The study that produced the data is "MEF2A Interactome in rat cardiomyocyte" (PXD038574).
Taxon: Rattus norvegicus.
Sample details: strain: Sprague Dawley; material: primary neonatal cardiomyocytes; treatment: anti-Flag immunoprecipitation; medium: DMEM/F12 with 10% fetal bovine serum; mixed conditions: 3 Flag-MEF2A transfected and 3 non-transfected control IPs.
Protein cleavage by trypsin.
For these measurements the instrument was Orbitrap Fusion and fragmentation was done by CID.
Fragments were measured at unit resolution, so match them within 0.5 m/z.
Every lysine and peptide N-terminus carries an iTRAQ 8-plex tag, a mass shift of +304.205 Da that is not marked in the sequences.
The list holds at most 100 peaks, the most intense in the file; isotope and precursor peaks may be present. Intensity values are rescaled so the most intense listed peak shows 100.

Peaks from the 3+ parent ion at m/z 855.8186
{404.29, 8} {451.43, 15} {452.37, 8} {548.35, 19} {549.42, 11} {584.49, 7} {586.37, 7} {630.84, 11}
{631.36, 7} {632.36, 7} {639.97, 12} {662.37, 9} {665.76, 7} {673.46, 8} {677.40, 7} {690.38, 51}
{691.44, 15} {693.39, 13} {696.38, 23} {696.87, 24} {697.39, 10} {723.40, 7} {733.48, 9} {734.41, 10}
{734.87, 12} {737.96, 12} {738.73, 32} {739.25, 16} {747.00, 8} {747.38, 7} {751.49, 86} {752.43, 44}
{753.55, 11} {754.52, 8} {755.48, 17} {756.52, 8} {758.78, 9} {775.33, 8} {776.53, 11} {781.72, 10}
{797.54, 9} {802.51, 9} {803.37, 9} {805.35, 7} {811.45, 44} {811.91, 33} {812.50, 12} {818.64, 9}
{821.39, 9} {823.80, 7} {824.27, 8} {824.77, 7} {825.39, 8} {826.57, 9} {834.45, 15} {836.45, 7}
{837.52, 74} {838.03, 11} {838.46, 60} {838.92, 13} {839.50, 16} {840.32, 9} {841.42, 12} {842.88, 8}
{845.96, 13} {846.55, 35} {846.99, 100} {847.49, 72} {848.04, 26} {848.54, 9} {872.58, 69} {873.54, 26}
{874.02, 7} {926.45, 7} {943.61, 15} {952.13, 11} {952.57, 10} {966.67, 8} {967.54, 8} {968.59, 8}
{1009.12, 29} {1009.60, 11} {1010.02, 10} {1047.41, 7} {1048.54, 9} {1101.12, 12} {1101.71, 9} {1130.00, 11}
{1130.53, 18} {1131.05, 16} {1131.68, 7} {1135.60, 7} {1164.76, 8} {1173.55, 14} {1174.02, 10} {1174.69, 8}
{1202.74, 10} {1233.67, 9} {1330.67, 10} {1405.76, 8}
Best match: VAPEEHPTLLTEAPLNPK as its M+1 isotope - 90%
Mods: only the fixed ones
Calculated monoisotopic mass: 2563.4471 Da
Intensity explained: 26%
Marked peaks: b1 (404.29), y1 (451.43), y2 (548.35), b9^2+ (639.97), y3 (662.37), a4 (673.46), b10^2+ (696.38), b11^2+ (747.00), y4 (775.33), b12-H2O^2+ or a5 (802.51), b12^2+ (811.45), b13^2+ (846.99), y5 (872.58), y5 iso1 (873.54), y6 (943.61), b15^2+ (952.13), b6 (967.54), b16^2+ (1009.12), y8 (1173.55)